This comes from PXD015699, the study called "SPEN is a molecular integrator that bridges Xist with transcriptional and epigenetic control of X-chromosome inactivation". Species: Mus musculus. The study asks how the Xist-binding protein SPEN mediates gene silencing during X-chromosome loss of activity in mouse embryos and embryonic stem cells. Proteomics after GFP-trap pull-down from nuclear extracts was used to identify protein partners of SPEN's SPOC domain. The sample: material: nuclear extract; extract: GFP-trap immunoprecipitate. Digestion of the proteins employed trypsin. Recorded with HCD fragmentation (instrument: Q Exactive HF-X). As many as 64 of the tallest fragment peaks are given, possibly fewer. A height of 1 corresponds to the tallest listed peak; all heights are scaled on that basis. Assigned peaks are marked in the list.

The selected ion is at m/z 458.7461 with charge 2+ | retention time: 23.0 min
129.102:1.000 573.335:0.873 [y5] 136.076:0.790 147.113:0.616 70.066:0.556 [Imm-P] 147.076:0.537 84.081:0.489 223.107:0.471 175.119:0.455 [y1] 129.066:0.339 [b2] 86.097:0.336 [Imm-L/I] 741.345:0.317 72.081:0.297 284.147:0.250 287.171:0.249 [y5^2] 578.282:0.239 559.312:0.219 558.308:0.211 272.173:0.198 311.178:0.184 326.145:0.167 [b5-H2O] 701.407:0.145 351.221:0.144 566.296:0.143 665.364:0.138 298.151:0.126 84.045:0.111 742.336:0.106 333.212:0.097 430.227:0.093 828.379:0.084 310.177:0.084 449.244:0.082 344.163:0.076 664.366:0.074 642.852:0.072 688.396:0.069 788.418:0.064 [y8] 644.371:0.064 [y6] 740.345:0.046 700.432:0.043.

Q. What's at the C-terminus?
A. Arginine, R.

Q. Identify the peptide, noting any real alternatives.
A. {"AGSGAPLTSR": "confident, 99%"}